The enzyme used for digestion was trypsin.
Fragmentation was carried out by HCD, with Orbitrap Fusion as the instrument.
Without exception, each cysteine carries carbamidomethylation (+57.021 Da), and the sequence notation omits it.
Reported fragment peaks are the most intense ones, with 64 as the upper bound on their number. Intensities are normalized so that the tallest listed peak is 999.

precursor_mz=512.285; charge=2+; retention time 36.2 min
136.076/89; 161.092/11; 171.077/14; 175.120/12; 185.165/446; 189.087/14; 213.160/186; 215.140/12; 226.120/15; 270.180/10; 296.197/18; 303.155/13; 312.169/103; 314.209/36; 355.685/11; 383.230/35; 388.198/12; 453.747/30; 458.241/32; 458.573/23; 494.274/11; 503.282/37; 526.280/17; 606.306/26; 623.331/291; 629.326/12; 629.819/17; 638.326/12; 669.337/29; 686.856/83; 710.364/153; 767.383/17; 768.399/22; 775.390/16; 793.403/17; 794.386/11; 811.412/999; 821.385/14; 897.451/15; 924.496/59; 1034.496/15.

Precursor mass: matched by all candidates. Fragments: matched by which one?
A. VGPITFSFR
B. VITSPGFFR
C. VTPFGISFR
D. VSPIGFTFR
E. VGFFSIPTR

Answer B: VITSPGFFR.

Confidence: 99%
Peak identities: 175.120 y1, 526.280 y4, 623.331 y5, 312.169 y5^2, 710.364 y6, 355.685 y6^2, 811.412 y7, 924.496 y8, 213.160 b2, 314.209 b3, 606.306 y5-NH3, 793.403 y7-H2O, 794.386 y7-NH3, 453.747 y8-H2O^2, 296.197 b3-H2O, 383.230 b4-H2O, 185.165 a2, 503.282 p-H2O^2, 161.092 TS-CO internal, 171.077 TS-H2O internal, 189.087 TS internal, 215.140 IT internal